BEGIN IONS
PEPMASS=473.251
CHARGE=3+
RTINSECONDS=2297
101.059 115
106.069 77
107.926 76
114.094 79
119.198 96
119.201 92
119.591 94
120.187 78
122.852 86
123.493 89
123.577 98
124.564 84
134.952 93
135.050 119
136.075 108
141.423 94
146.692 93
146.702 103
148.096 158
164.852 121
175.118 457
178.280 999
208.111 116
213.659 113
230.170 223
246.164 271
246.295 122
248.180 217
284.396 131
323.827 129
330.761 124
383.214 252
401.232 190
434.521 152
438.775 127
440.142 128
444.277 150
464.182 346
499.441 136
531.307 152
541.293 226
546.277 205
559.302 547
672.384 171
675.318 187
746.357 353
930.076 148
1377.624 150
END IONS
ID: (tmt)-GGGASLAEYHAR - 0.99
PTMs: a TMT 6/10/11-plex tag on the N-terminus; Chemical formula: C58[13C]4H97N18[15N]O19; Cleavages seen: 7 of 11; Protein: Apolipoprotein A-I (APOA1, P02648); Location: 207-218; Cleavage: one end was not made by the enzyme; Order not shown by the fragments: G1-G3, A4-S5, H10-A11
Fragment assignments:
175.12  y1
383.21  y3
546.28  y4
675.32  y5
746.36  y6
401.23  b3
559.30  b5
672.38  b6
541.29  b5-H2O
531.31  a5
136.08  Y immonium
230.17  tag ion

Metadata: The study's record names Canis lupus familiaris and Angiostrongylus vasorum. Experimental condition: material: plasma (citrate); health: healthy; tmt channels: Angiostrongylus vasorum ESP-treated and PBS control, 5 dogs each; extract: post-polymer N-terminal peptides (TAILS). Digestion enzyme: trypsin. Spectra from Orbitrap Fusion Lumos, fragmentation method HCD.